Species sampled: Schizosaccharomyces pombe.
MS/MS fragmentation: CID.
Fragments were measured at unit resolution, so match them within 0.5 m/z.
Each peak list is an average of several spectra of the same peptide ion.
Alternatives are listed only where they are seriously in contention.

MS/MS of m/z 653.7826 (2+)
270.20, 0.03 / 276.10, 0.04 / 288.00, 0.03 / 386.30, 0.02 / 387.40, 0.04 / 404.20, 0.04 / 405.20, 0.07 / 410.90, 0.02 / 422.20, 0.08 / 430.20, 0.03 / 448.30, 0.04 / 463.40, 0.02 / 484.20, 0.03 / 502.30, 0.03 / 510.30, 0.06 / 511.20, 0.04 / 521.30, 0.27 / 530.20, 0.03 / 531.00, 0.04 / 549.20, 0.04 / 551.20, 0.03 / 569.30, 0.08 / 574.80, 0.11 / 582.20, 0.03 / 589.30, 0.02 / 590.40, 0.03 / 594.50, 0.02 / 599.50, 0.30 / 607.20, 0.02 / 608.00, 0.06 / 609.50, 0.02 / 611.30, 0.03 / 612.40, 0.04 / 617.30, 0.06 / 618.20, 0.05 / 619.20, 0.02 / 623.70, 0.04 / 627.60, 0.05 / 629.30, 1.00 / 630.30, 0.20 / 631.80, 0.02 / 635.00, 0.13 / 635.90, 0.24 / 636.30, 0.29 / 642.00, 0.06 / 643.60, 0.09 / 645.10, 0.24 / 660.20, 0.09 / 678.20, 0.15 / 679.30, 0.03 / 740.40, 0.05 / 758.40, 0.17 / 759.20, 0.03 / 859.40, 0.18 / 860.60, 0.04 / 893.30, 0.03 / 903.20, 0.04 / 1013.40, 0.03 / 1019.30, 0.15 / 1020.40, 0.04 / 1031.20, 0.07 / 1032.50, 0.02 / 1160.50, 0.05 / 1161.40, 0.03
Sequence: ASEC(+57.02)TEPQQEK
Confidence: confident
Chemical formula: C51H83N15O23S
Calculated monoisotopic mass: 1305.5507 Da
Explained intensity: 52%
Cleavages seen: 8 of 10
Source protein: Cellular nucleic acid-binding protein homolog (byr3, P36627)
Residues: 48-58
Organism: Schizosaccharomyces pombe
Labelled peaks:
270.20, 0.03 = b3-H2O / 276.10, 0.04 = y2 / 288.00, 0.03 = b3 / 386.30, 0.02 = unknown / 387.40, 0.04 = unknown / 404.20, 0.04 = y3 / 405.20, 0.07 = unknown / 410.90, 0.02 = unknown / 422.20, 0.08 = unknown / 430.20, 0.03 = unknown / 448.30, 0.04 = b4 / 463.40, 0.02 = unknown / 484.20, 0.03 = unknown / 502.30, 0.03 = unknown / 510.30, 0.06 = unknown / 511.20, 0.04 = unknown / 521.30, 0.27 = unknown / 530.20, 0.03 = unknown / 531.00, 0.04 = unknown / 549.20, 0.04 = b5 / 551.20, 0.03 = unknown / 569.30, 0.08 = unknown / 574.80, 0.11 = y9^2 / 582.20, 0.03 = unknown / 589.30, 0.02 = unknown / 590.40, 0.03 = unknown / 594.50, 0.02 = unknown / 599.50, 0.30 = unknown / 607.20, 0.02 = unknown / 608.00, 0.06 = unknown / 609.50, 0.02 = unknown / 611.30, 0.03 = y5-H2O / 612.40, 0.04 = unknown / 617.30, 0.06 = unknown / 618.20, 0.05 = unknown / 619.20, 0.02 = unknown / 623.70, 0.04 = unknown / 627.60, 0.05 = unknown / 629.30, 1.00 = y5 / 630.30, 0.20 = y5 M+1 / 631.80, 0.02 = unknown / 635.00, 0.13 = unknown / 635.90, 0.24 = unknown / 636.30, 0.29 = unknown / 642.00, 0.06 = unknown / 643.60, 0.09 = unknown / 645.10, 0.24 = prec-H2O^2 / 660.20, 0.09 = b6-H2O / 678.20, 0.15 = b6 / 679.30, 0.03 = b6 M+1 / 740.40, 0.05 = y6-H2O / 758.40, 0.17 = y6 / 759.20, 0.03 = unknown / 859.40, 0.18 = y7 / 860.60, 0.04 = y7 M+1 / 893.30, 0.03 = unknown / 903.20, 0.04 = b8 / 1013.40, 0.03 = b9-H2O / 1019.30, 0.15 = y8 / 1020.40, 0.04 = y8 M+1 / 1031.20, 0.07 = unknown / 1032.50, 0.02 = unknown / 1160.50, 0.05 = b10 / 1161.40, 0.03 = b10 M+1